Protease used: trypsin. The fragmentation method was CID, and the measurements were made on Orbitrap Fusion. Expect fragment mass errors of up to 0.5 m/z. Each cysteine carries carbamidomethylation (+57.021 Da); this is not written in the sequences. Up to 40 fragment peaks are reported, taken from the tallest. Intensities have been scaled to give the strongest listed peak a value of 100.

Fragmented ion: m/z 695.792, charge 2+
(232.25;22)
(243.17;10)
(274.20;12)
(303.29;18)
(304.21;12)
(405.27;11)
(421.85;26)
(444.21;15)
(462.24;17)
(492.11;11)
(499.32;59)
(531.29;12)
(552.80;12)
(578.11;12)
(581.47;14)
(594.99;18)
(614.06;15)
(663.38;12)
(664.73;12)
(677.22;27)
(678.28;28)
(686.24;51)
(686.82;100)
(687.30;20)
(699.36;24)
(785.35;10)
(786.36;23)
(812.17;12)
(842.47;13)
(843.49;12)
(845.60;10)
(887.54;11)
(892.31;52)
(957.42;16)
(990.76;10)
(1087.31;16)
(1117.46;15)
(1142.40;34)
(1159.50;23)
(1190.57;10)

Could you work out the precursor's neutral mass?
Using (m/z − 1.00728) × 2, the mass is 1389.569 Da.

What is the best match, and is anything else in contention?
LCCNDNDPAVGR
Est. probability: 99%

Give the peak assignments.
  232.25 y2
  274.20 b2
  499.32 y5
  531.29 b4-NH3
  663.38 b5
  686.82 p-H2O²⁺
  892.31 b7
  957.42 y9
  1117.46 y10
  1142.40 b10-NH3
  1159.50 b10